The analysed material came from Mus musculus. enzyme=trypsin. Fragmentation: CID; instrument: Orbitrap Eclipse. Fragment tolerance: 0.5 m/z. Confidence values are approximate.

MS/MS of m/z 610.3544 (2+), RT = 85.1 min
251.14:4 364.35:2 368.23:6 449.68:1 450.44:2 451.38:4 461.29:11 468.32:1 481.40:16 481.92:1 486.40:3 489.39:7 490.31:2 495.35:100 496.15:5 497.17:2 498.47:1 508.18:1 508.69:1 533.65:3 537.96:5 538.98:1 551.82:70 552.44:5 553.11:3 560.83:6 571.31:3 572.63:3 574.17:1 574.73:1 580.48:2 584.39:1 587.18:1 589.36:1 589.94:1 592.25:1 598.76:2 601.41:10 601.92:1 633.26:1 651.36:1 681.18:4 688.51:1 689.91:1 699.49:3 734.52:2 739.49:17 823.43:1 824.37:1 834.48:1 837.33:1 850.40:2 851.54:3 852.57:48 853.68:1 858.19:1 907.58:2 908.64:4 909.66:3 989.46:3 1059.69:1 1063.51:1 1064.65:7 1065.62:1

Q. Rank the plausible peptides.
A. (+304.21)-YAAELHLV, probability 0.99

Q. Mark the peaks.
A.
ion	m/z
b6++	495.35
b7++	551.82
b5	852.57
b4	739.49
y4	481.40
prec-H2O++	601.41
y3	368.23
b6	989.46
b5 iso1	853.68

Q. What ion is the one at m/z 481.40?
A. The peak at m/z 481.40 is y4: the last 4 residues (LHLV), charge 1+.

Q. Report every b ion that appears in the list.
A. b4, b5, b6 and b7.

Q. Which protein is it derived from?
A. Carbonic anhydrase 2 (Ca2, P00920), residues 114 to 121; number of other genes with the same peptide: 2.